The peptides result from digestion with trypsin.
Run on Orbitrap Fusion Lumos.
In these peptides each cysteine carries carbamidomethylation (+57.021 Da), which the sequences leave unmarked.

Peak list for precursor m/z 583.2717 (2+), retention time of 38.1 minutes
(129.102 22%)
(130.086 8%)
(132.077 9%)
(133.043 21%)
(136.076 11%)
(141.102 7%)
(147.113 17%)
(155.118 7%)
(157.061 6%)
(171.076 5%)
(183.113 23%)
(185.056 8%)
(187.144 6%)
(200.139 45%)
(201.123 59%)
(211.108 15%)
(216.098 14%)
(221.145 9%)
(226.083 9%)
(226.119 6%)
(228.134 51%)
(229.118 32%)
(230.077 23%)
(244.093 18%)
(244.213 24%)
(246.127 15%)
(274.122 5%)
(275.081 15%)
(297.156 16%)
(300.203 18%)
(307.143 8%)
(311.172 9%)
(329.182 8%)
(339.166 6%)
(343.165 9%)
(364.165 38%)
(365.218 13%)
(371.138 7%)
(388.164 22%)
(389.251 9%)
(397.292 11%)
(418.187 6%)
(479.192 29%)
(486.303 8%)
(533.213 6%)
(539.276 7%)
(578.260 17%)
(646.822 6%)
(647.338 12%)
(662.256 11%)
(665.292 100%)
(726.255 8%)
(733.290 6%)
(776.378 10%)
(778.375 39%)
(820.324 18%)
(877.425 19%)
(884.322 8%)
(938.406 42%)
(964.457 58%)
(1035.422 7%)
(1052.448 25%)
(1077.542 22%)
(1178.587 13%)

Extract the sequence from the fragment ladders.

The 2+ precursor at m/z 583.2717 corresponds to a neutral mass of 1164.529 Da.

y ions read from the C-terminal end; the starting point is water plus a proton (19.018):
y1 147.113: +128.095 = K
y2 307.143: +160.030 = C(+57.02)
y3 364.165: +57.022 = G
y4 479.192: +115.027 = D
y5 578.260: +99.068 = V
y6 665.292: +87.032 = S
y7 778.375: +113.083 = L/I
y8 938.406: +160.031 = C(+57.02)
y9 1052.448: +114.042 = N
Taking the last y ion from MH+ leaves 113.09 = L/I

The b series is read from the N-terminus and starts from a proton (1.007):
b2 228.134: +227.127 = a mass that would fit A + R, or L/I + N, or Q + V
b3 388.164: +160.030 = C(+57.02)

The peptide comes out as INCISVDGCK, calculated mass 1164.527 Da. The ladders do not distinguish L from I.

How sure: 0.99
Fragment annotation: {"129.102": "y1-H2O", "130.086": "y1-NH3", "133.043": "imm(C(cam))", "147.113": "y1", "183.113": "internal IS-H2O", "200.139": "a2", "201.123": "internal IS", "211.108": "b2-NH3", "228.134": "b2", "246.127": "internal CI-CO", "274.122": "internal CI", "275.081": "internal NC", "307.143": "y2", "364.165": "y3", "371.138": "b3-NH3", "388.164": "b3", "479.192": "y4", "578.260": "y5", "665.292": "y6", "778.375": "y7", "938.406": "y8", "1035.422": "y9-NH3", "1052.448": "y9"}
Further peaks fit a co-eluting peptide: VENINTLSTEEENKK, 3+, precursor 583.30. Ions: b2 229.118, y3 389.251, y5 647.338, y6 776.378, y7 877.425, y8 964.457, y9 1077.542, y10 1178.587